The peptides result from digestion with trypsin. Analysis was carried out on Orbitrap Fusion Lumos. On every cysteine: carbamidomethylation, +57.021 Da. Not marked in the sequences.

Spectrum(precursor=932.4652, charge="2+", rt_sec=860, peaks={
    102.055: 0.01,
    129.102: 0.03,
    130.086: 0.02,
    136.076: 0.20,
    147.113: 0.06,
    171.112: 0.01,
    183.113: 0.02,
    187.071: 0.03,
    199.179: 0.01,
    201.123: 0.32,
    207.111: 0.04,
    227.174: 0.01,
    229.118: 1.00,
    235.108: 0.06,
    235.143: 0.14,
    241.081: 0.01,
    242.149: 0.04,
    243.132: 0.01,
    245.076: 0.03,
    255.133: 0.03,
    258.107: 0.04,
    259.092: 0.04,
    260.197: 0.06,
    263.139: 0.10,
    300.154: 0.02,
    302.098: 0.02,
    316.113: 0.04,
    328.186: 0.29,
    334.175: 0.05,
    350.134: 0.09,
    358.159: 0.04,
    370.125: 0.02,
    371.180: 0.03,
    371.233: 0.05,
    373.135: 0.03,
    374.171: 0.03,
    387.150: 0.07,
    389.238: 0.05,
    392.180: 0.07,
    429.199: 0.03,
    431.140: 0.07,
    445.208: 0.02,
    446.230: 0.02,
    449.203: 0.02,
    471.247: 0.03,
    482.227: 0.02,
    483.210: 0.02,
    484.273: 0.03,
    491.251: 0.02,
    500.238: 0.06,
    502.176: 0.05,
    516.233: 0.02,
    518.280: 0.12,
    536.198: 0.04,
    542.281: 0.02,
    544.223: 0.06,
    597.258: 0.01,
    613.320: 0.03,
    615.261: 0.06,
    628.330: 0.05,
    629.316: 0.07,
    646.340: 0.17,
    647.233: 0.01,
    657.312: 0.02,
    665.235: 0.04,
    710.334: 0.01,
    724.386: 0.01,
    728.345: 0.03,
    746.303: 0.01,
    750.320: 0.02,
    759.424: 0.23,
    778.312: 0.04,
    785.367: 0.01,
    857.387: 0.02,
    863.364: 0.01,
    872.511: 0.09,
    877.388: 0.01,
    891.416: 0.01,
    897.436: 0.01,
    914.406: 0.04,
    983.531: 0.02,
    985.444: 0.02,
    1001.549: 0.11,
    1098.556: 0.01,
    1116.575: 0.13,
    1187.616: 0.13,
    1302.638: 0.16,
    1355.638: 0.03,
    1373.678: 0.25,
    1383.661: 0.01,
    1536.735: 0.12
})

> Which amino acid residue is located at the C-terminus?
Residue: lysine (K).

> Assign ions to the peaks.
102.06  Imm-E
129.10  y1-H2O
130.09  y1-NH3
136.08  Imm-Y
147.11  y1
187.07  AD internal
199.18  IL-CO internal
201.12  a2
207.11  YA-CO internal
227.17  IL internal
229.12  b2
235.11  YA internal
235.14  VY-CO internal
241.08  EE-H2O internal
242.15  LQ internal
243.13  EI internal
245.08  DE internal
258.11  QE internal
259.09  EE internal
260.20  y2
263.14  VY internal
302.10  DAD internal
316.11  ADE internal
328.19  b3
334.18  VYA internal
350.13  YAD internal
358.16  DEI internal
373.14  ADAD internal
374.17  EVY-H2O internal
387.15  QEE internal
389.24  y3
392.18  EVY internal
429.20  ADEI internal
431.14  DADE internal
449.20  VYAD internal
471.25  DEIL internal
484.27  EILQ internal
491.25  b4
500.24  LQEE internal
518.28  y4
628.33  y5-H2O
629.32  y5-NH3
646.34  y5
759.42  y6
872.51  y7
983.53  y8-H2O
1001.55  y8
1098.56  y9-H2O
1116.58  y9
1187.62  y10
1302.64  y11
1373.68  y12
1536.74  y13

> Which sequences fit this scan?
VEVYADADEILQEEIK, 99%

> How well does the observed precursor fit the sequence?
+0.5 ppm, based on a calculated m/z of 932.4647.